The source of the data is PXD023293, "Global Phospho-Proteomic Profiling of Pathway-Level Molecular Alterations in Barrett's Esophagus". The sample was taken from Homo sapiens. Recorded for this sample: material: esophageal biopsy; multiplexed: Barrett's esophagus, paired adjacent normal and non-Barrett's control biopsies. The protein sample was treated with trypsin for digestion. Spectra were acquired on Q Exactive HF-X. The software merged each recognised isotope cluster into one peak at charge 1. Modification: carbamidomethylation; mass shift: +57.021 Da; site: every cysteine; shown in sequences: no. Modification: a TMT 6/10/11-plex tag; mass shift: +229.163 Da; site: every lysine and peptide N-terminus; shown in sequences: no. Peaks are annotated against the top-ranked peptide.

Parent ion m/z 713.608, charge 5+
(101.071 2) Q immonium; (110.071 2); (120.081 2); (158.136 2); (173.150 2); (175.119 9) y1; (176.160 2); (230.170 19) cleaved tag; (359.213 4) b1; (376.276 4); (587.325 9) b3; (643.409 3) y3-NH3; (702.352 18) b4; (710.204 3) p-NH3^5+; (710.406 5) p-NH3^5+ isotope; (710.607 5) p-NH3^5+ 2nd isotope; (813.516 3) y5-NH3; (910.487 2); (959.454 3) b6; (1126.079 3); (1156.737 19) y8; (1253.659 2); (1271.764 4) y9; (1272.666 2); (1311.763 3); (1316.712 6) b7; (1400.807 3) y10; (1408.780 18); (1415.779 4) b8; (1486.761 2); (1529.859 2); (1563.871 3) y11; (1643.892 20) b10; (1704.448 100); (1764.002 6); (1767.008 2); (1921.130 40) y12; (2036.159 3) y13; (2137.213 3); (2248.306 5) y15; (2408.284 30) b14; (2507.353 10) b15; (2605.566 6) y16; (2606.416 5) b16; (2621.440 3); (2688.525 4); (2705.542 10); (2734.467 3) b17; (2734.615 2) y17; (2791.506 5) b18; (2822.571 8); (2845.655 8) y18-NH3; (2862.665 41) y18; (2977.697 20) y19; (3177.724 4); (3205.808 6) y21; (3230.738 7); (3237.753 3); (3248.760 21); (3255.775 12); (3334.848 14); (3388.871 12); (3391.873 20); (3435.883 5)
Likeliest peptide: ELDDQEKVLDKYEDVVQGLQKR
Estimated probability: 0.99
Next best: nothing close
Bonds covered: 18 of 21
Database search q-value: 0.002
Source protein: Periplakin (PPL, O60437)
Order taken from the database: L2-D3, L19-K21